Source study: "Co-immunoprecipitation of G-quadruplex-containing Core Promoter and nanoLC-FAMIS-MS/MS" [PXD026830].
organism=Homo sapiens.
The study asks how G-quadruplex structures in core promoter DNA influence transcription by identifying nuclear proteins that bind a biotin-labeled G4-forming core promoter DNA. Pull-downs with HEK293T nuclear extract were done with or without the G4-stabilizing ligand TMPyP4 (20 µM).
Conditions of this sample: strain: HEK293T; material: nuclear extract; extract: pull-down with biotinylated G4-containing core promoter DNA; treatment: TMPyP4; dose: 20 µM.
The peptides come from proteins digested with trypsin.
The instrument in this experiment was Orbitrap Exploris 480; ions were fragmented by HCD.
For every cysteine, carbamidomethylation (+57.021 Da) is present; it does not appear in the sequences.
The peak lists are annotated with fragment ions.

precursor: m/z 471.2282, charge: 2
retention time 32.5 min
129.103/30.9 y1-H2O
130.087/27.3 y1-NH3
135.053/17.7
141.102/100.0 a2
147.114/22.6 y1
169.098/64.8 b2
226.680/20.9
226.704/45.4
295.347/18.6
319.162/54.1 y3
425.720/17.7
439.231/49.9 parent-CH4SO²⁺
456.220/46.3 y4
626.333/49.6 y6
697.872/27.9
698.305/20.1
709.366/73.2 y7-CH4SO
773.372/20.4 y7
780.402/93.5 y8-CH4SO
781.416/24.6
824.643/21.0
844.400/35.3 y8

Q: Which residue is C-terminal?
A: It is lysine (K).

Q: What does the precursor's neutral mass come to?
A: In daltons, 940.442, from (m/z − 1.00728) × 2.

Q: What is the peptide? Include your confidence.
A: PAM[Oxidation]GIHGDK 99%

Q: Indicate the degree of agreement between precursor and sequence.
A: Error -1.9 ppm vs. calculated m/z 471.2291.

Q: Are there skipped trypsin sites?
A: There are none.